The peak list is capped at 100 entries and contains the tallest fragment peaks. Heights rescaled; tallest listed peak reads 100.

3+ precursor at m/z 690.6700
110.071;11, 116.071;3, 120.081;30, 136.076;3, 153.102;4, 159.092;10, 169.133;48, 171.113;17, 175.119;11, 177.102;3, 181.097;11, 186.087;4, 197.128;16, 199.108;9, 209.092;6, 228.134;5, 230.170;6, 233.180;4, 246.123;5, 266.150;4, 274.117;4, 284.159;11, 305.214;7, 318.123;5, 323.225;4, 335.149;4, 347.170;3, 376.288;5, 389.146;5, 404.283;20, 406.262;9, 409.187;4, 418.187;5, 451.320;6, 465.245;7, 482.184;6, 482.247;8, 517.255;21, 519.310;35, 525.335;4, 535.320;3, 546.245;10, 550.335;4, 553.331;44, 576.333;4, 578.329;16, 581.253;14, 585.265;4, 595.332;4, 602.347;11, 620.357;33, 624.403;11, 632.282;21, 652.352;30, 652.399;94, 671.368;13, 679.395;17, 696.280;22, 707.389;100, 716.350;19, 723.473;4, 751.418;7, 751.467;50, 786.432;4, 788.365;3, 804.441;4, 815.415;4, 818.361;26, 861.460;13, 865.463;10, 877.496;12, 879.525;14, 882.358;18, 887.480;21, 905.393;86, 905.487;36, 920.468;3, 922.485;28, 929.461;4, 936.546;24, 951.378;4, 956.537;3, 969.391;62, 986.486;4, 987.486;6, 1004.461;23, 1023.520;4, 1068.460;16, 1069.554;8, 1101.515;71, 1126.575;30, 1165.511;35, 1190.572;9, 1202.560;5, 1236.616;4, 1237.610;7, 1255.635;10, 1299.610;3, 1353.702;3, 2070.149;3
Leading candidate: [TMTpro]-VDTSPTPVSWDVM[Oxidation]C[Carbamidomethyl]R
Confidence in the match: near certain, 99%
Could also be: none
Molecular formula: C82[13C]7H141N21[15N]2O29S2
Monoisotopic mass: 2068.9883 Da
Precursor error: -0.0 ppm
Explained intensity: 52%
Cleavages seen: 14 of 14
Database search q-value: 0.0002
Neutral mass: 2068.988 Da
Residues the ladder does not order: none
Marked peaks: 707.39 [b4] | 905.39 [y7-CH4SO] | 1101.52 [y9-CH4SO] | 969.39 [y7] | 905.49 [b6] | 519.31 [b2] | 1165.51 [y9] | 620.36 [b3] | 818.36 [y6-CH4SO] | 1004.46 [y8-CH4SO] | 696.28 [y5] | 517.26 [y4-CH4SO] | 632.28 [y5-CH4SO] | 887.48 [b6-H2O] | 404.28 [b1] | 882.36 [y6] | 679.40 [a4] | 1068.46 [y8] | 581.25 [y4] | 877.50 [a6] | 284.16 [internal PVS] | 602.35 [b3-H2O] | 175.12 [y1] | 159.09 [imm(W)] | 305.21 [intact tag] | 482.18 [y3] | 318.12 [y2-NH3] | 389.15 [internal SWD] | 376.29 [a1] | 1202.56 [y10-CH4SO] | 418.19 [y3-CH4SO] | 951.38 [y7-H2O] | 585.27 [internal PVSWD] | 335.15 [y2] | 266.15 [internal PVS-H2O] | 786.43 [b5-H2O] | 804.44 [b5] | 1299.61 [y11-CH4SO]

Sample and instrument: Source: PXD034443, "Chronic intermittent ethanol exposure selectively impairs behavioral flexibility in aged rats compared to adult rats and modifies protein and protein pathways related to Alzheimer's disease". The material is from Rattus norvegicus. The sample: material: hippocampus; time: aged (70 weeks old at start); tmt mix: ethanol gavage and water gavage rats; fraction: 21. Cleaved with trypsin. Mass spectrometer used: Q Exactive HF.